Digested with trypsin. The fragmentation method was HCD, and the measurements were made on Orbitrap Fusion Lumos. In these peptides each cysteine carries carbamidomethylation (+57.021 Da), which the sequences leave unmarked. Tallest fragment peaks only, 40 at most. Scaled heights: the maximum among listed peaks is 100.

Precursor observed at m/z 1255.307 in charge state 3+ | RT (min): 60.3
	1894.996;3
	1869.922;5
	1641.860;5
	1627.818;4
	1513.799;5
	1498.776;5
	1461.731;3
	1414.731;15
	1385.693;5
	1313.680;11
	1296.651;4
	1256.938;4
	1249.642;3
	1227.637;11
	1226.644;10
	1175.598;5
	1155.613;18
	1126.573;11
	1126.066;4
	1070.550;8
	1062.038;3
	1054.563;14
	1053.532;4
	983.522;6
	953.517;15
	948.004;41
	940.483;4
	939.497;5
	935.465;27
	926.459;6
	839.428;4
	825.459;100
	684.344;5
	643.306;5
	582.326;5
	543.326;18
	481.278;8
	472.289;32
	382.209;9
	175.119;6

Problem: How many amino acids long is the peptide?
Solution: Residue count: 37.

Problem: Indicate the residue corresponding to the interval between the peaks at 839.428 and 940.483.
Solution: Gap 101.055: threonine (T), residue mass 101.048.

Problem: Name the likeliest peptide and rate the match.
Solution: EIEDRPVTSVTSALEGNAPGVQVTSATTQPGQAPSIR - 99%

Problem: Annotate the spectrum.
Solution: y8+ 825.459, y19++ 948.004, y4+ 472.289, b18++ 935.465, y11+ 1155.613, y5+ 543.326, y9+ 953.517, y14+ 1414.731, y10+ 1054.563, y13+ 1313.680, y12+ M+1 1227.637, b10+ 1126.573, y12+ 1226.644, internal PGVQ 382.209, internal PGVQV 481.278, y20++ 983.522, b18-H2O++ 926.459, y1+ 175.119, b5+ 643.306, y15+ 1513.799, y19-NH3++ 939.497, y16+ 1641.860, b13+ 1385.693, b23++ 1175.598, b18+ 1869.922, b13-H2O++ 684.344, b14+ 1498.776, internal PGVQVT 582.326, b15+ 1627.818, b7+ 839.428, b21-NH3++ 1053.532, b12-H2O+ 1296.651, b8+ 940.483, b22++ 1126.066, b29-NH3++ 1461.731, parent-NH3+++ 1249.642, y19+ 1894.996, b21++ 1062.038

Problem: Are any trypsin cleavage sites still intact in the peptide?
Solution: No missed cleavages.

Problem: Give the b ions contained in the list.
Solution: b5, b7, b8, b10, b13, b14, b15, b18, b21, b22 and b23.

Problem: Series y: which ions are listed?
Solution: y1, y4, y5, y8, y9, y10, y11, y12, y13, y14, y15, y16, y19 and y20.